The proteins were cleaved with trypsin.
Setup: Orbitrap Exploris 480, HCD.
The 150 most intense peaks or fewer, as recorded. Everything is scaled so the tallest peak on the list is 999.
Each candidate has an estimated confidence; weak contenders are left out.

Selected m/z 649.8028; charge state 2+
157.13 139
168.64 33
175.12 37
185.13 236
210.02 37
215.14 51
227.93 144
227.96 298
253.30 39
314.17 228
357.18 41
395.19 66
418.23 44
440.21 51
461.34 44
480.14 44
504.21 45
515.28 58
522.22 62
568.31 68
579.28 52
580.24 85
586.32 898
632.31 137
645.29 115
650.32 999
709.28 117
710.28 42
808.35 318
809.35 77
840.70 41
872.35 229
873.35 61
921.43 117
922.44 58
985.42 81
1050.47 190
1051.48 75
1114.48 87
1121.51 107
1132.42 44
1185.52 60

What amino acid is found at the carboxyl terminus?
Arginine, written R.

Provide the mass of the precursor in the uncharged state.
M = (m/z − 1.00728) × 2 = 1297.591 Da.

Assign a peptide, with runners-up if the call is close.
IAELYEEEM(ox)R, probability 0.99

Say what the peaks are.
157.13 a2, 175.12 y1, 185.13 b2, 314.17 b3, 580.24 y4, 645.29 y5-CH4SO, 709.28 y5, 808.35 y6-CH4SO, 809.35 y6-CH4SO iso1, 872.35 y6, 873.35 y6 iso1, 921.43 y7-CH4SO, 922.44 y7-CH4SO iso1, 1114.48 y8, 1121.51 y9-CH4SO, 1185.52 y9

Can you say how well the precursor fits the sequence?
That is an error of +3.9 ppm, since the calculated m/z is 649.8003.

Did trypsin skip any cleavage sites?
There are none.